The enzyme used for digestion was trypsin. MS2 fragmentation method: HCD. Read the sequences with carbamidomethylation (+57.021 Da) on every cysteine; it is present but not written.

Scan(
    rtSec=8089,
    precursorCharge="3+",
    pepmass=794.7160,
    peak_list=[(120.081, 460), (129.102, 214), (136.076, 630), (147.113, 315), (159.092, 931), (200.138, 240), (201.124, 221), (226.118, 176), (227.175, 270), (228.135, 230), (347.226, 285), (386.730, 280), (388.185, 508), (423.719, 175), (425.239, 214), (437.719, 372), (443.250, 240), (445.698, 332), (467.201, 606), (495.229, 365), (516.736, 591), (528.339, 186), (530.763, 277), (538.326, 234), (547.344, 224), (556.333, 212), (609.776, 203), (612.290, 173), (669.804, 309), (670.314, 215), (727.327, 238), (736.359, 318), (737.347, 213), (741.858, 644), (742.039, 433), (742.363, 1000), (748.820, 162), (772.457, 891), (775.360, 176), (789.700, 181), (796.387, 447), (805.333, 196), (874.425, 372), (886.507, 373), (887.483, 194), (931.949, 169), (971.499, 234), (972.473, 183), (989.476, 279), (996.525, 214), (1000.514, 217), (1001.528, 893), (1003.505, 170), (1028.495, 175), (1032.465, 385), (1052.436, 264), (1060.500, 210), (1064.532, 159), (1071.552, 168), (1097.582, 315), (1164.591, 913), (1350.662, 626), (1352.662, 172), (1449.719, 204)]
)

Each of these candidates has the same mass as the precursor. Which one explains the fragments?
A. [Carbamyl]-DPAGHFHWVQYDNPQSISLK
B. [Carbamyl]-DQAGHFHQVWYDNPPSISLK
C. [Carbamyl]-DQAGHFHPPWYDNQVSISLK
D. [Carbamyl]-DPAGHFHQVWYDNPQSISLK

[Carbamyl]-DPAGHFHQVWYDNPQSISLK (D). Count the b and y ions that match: 12 for A, 3 for B, 6 for C and 17 for D.

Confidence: 0.99
Labelled peaks: {"120.081": "imm(F)", "129.102": "y1-18", "136.076": "imm(Y)", "147.113": "y1", "159.092": "imm(W)", "200.138": "int QV-28", "201.124": "int SI", "226.118": "int PQ", "228.135": "int QV", "347.226": "y3", "386.730": "y7^2", "467.201": "b8^2", "516.736": "b9^2", "547.344": "y5", "609.776": "b10^2", "742.039": "y19^3", "748.820": "b12^2", "772.457": "y7", "805.333": "b7", "886.507": "y8", "1001.528": "y9", "1028.495": "y17^2", "1032.465": "b9", "1164.591": "y10", "1350.662": "y11", "1449.719": "y12"}